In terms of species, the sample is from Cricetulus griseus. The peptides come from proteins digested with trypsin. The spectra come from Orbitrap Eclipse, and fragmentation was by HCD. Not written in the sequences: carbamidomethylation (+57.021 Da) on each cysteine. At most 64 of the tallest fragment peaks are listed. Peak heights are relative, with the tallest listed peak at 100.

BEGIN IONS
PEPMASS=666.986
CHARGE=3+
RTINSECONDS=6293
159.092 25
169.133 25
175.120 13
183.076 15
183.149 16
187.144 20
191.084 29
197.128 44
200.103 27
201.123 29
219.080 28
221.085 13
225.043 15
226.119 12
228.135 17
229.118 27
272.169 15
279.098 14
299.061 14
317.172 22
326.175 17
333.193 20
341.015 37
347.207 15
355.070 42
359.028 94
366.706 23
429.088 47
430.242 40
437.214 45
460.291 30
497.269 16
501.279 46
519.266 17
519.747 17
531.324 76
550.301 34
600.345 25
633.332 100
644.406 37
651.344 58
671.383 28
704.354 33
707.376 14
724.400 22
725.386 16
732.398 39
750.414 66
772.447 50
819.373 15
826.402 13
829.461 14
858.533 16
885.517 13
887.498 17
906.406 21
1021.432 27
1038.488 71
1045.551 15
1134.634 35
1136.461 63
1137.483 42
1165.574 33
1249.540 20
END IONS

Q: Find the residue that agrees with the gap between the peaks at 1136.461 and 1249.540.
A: The gap amounts to 113.079; the matching residue is leucine or isoleucine (L/I) at residue mass 113.084.

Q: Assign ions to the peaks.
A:
333.19,y2+ +WK
519.27,y3+ +W
704.35,y5+ +AN
819.37,y6+ +D
906.41,y7+ +S
1021.43,y8+ +D
1136.46,y9+ +D
1249.54,y10+ +L
437.21,b4+
550.30,b5+ +I
651.34,b6+ +T
326.18,b6++
750.41,b7+ +V
633.33,b6-H2O+
317.17,b6-H2O++
732.40,b7-H2O+
366.71,b7-H2O++
159.09,imm W

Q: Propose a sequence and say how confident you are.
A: HGEIITVLDDSDANWWK, probability 99%